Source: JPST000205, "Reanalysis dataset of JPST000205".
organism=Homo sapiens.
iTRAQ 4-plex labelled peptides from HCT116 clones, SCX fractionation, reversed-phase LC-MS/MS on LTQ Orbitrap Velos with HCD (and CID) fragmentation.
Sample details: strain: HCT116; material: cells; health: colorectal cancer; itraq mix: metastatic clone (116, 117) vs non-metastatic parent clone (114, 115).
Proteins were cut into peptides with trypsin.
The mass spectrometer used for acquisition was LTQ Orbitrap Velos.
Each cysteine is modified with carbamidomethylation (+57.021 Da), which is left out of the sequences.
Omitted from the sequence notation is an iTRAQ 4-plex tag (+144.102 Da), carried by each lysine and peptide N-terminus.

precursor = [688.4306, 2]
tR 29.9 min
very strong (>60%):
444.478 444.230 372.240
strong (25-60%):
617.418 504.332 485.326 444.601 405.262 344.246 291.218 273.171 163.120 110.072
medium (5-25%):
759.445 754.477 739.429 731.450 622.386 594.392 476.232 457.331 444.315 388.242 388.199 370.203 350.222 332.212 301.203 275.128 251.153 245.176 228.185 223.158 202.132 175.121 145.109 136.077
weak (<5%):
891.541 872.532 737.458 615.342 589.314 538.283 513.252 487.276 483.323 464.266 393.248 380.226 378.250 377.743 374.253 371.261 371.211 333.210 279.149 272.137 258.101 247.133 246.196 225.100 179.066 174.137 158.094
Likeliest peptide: GAVLHHLVNK - confident
Calculated monoisotopic mass: 1374.8339 Da | Bonds covered: 9 of 9 | Source protein: Chromosome alignment-maintaining phosphoprotein 1 (CHAMP1, Q96JM3) | Taxon: Homo sapiens | Measured neutral mass: 1374.847 Da | Order not shown by the fragments: none
Labelled peaks:
110.072: imm H
145.109: cleaved tag
174.137: a1+
202.132: b1+
223.158: internal LH-CO
245.176: a2+
247.133: internal HH-CO
251.153: internal LH
273.171: b2+
275.128: internal HH
291.218: y1+
344.246: a3+
350.222: internal VLH
372.240: b3+
377.743: y5++
380.226: b6++
405.262: y2+
457.331: a4+
464.266: internal HLVN
485.326: b4+
487.276: internal VLHH
504.332: y3+
594.392: a5+
617.418: y4+
622.386: b5+
731.450: a6+
737.458: y5-NH3+
754.477: y5+
759.445: b6+
872.532: b7+
891.541: y6+